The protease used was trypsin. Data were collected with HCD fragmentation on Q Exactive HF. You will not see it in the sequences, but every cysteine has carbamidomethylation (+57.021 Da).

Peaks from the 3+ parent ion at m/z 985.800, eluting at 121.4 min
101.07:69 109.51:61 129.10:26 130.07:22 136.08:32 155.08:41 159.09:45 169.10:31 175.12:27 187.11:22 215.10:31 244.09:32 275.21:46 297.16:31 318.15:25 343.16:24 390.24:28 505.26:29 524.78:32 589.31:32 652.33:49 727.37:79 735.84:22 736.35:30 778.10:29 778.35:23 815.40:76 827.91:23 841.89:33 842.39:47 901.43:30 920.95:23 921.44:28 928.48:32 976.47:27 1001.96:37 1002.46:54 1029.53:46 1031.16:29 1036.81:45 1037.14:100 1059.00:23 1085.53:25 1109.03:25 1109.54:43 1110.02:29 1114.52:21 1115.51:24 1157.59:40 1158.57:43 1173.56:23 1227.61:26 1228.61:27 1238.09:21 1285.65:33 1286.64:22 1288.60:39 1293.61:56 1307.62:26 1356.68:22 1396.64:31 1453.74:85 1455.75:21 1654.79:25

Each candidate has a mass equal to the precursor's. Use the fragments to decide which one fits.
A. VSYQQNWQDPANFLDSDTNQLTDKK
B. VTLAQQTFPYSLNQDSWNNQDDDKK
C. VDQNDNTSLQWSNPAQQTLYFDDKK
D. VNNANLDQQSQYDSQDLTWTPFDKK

C
Looking at matched b and y ions, we get 3 for A, 3 for B, 18 for C and 2 for D.

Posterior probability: 0.99
Marked peaks:
ion	m/z
y2	275.21
y3	390.24
y4	505.26
y5	652.33
y6	815.40
y7	928.48
y8	1029.53
y9	1157.59
y10	1285.65
y11	1356.68
y12	1453.74
y12^2	727.37
y14	1654.79
y14^2	827.91
y15^2	920.95
b2	215.10
b3	343.16
b10	1115.51
y1-H2O	129.10
y16-NH3^2	976.47
b24-NH3^2	1396.64
a2	187.11
PAQ internal	297.16
imm. Q	101.07
imm. Y	136.08
imm. W	159.09